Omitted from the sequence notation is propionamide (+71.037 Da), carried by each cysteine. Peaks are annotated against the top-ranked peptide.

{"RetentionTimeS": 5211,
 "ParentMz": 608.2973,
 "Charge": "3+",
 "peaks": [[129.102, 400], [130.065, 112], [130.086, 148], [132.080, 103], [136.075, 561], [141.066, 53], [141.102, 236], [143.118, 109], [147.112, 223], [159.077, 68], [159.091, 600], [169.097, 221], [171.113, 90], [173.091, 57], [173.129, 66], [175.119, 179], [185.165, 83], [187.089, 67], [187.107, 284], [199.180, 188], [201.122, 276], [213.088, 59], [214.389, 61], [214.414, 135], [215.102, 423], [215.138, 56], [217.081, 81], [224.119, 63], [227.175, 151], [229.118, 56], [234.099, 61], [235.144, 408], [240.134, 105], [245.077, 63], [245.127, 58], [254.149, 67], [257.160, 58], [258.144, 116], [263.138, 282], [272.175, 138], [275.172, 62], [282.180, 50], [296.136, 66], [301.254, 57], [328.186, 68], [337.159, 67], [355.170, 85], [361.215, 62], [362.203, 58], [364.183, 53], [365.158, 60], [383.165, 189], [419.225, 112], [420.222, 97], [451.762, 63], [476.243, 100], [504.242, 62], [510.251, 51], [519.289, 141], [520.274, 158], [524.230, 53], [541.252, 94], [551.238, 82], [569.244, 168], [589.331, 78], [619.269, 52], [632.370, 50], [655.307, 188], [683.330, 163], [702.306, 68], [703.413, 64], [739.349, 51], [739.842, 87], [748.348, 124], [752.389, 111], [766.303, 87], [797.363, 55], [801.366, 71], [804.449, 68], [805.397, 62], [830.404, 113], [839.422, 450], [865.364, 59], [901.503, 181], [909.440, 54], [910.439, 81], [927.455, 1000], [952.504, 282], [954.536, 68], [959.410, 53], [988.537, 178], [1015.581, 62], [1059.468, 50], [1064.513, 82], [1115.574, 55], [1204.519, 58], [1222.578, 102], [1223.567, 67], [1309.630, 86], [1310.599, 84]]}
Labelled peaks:
147.112  y1
275.172  y2
362.203  y3
419.225  y4
520.274  y5
683.330  y6
830.404  y7
927.455  y8
1064.513  y9
1222.578  y11
1309.630  y12
655.307  y12^2+
748.348  y13^2+
215.102  b2
328.186  b3
129.102  y1-18
130.086  y1-17
257.160  y2-18
258.144  y2-17
173.091  y3-17^2+
909.440  y8-18
910.439  y8-17
739.349  y13-18^2+
739.842  y13-17^2+
187.107  a2
296.136  int(GTH)
383.165  int(SGTH)
136.075  immonium Y
159.091  immonium W
Leading candidate: VDIWSGTHPFYTGSQK 99%
Formula: C84H119N21O25 | Calculated mass: 1821.8686 Da | Precursor error: +0.8 ppm | Share of listed intensity explained: 43% | Bond coverage: 13 of 15 | Observed mass: 1821.870 Da | Order taken from the database: V1-D2, G6-T7

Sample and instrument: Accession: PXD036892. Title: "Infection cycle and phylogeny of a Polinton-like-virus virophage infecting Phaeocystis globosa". Protein digestion was performed with trypsin. Fragmentation = HCD.